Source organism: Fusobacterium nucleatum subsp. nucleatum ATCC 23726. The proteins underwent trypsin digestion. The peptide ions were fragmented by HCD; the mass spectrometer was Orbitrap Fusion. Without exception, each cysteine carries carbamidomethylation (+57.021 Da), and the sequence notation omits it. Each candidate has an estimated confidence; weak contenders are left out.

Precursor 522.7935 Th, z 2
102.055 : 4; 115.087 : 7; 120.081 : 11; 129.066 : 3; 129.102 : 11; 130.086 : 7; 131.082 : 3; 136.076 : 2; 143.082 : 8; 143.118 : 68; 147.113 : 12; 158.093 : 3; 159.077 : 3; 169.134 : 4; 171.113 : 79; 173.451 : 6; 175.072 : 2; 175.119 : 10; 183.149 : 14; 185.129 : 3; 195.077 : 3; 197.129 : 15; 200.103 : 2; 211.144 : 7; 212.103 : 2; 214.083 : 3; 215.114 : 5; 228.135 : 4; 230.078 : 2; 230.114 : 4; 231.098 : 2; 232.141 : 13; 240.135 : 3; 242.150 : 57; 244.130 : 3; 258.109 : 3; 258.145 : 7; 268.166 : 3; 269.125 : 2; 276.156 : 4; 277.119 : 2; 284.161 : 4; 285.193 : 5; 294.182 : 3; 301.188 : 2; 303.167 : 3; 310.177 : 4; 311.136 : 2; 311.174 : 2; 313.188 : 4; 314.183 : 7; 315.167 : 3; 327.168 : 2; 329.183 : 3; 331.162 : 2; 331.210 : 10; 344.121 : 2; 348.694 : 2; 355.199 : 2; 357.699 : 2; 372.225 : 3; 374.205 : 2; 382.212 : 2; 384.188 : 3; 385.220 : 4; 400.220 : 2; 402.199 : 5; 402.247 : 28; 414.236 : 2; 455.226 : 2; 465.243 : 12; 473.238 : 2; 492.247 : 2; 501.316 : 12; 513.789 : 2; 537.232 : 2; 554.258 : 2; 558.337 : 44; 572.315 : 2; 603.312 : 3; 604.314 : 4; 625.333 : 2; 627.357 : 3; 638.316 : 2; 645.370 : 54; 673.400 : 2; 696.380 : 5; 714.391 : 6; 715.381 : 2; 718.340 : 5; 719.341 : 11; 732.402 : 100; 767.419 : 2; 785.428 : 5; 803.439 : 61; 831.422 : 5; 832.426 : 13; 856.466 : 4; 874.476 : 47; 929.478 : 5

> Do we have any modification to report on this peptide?
No, nothing to report.

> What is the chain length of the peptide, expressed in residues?
12 residues in total.

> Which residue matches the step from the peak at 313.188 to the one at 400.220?
It works out to 87.032, which fits serine (S) (residue mass 87.032).

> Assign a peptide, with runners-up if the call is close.
GLAASSGVAVGR - 99%

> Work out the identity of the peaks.
115.087,AA-CO internal
131.082,AS-CO internal
143.082,AA internal
143.118,a2
158.093,y1-NH3
159.077,AS internal
171.113,b2
175.072,SS internal
175.119,y1
185.129,LA internal
212.103,AAS-H2O internal
215.114,y2-NH3
228.135,GVA internal
230.114,AAS internal
232.141,y2
242.150,b3
244.130,SGV internal
285.193,a4
313.188,b4
314.183,y3-NH3
315.167,SGVA internal
331.162,SSGV internal
331.210,y3
357.699,y8-H2O++
372.225,a5
382.212,b5-H2O
385.220,y4-NH3
400.220,b5
402.247,y4
501.316,y5
513.789,precursor-H2O++
558.337,y6
625.333,b8-H2O
627.357,y7-H2O
645.370,y7
715.381,y8-NH3
732.402,y8
785.428,y9-H2O
803.439,y9
856.466,y10-H2O
874.476,y10

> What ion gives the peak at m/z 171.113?
The m/z 171.113 peak is b2, meaning the first 2 residues (GL), charge 1+.

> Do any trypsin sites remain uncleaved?
Missed sites: 0.